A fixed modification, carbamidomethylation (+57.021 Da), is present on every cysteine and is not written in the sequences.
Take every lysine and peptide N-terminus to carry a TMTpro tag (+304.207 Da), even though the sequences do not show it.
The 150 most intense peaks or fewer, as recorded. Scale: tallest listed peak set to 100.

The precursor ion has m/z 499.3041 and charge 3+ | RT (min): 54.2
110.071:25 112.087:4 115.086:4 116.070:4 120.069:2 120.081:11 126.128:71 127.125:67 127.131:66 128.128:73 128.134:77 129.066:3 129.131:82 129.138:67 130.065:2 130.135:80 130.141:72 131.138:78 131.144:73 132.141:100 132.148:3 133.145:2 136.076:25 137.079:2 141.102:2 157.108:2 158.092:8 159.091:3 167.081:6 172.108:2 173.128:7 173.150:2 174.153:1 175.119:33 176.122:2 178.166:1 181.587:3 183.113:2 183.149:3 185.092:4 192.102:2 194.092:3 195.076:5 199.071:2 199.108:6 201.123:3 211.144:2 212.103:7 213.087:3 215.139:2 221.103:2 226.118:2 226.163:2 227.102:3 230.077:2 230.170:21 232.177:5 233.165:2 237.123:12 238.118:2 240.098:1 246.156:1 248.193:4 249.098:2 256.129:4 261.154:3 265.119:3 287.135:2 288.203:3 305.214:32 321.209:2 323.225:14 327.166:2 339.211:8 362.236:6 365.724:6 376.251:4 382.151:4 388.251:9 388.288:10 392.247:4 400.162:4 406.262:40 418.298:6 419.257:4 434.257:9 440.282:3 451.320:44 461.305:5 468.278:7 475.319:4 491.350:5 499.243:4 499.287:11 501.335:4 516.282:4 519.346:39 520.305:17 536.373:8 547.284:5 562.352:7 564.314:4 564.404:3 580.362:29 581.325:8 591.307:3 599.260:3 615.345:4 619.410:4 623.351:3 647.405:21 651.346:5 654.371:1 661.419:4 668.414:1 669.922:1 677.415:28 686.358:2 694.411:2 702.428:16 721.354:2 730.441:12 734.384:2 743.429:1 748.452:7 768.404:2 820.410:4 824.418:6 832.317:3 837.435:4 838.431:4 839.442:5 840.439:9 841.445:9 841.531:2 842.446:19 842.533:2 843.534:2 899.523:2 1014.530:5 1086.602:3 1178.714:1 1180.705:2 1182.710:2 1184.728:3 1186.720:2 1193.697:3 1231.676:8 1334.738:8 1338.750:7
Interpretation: TLQTAPEK (very strong, 99%)
Modified residues: only the fixed ones; Molecular formula: C54[13C]14H116N12[15N]4O20; Precursor error: +0.1 ppm; Intensity explained: 67%; Cleavages seen: 7 of 7; Observed mass: 1494.890 Da; Order not fixed by the main ion series: none
Peaks accounted for:
ion	m/z
y1 +K	451.320
y1^2+	226.163
y2 +E	580.362
y3 +P	677.415
y3^2+	339.211
b1 +T	406.262
b2 +L	519.346
b3 +Q	647.405
b4 +T	748.452
y2-H2O	562.352
y4-H2O^2+	365.724
b2-H2O	501.335
b4-H2O	730.441
b6-NH3	899.523
a2	491.350
a3	619.410
tag ion	305.214
reporter ion	126.128
reporter ion	127.125
reporter ion	127.131
reporter ion	128.128
reporter ion	128.134
reporter ion	129.131
reporter ion	129.138
reporter ion	130.135
reporter ion	130.141
reporter ion	131.138
reporter ion	131.144
reporter ion	132.141
reporter ion	132.148
reporter ion	133.145

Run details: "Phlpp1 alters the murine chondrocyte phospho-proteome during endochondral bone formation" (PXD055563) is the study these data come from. Sampled organism(s): Mus musculus. Sample conditions: material: chondrocytes; extract: total protein (unenriched); fraction: 06. Digestion enzyme: trypsin. Spectra from Orbitrap Fusion Lumos.